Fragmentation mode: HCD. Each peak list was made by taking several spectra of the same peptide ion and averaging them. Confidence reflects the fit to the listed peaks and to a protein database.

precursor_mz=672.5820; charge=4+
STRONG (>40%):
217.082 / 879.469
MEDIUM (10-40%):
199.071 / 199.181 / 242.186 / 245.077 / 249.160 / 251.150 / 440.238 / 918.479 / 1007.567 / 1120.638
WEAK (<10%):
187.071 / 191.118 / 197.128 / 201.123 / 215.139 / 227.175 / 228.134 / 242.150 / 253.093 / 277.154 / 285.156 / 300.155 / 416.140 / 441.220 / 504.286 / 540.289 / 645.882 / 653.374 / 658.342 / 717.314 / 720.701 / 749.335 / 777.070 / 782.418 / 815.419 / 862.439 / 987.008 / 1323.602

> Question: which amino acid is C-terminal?
R, that is, arginine.

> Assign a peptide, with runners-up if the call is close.
DENGIWHGEETEAVLKPEIVHER, 0.99

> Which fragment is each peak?
* 187.07 = int. GE
* 217.08 = a2
* 242.19 = int. LK
* 245.08 = b2
* 285.16 = int. NGI
* 300.16 = int. EAV
* 416.14 = b4
* 440.24 = y7 2+
* 441.22 = y3
* 504.29 = y8 2+
* 540.29 = y4
* 645.88 = y11 2+
* 653.37 = y5
* 658.34 = y17 3+
* 777.07 = y20 3+
* 782.42 = y6
* 862.44 = y7-NH3
* 879.47 = y7
* 918.48 = y16 2+
* 987.01 = y17 2+
* 1007.57 = y8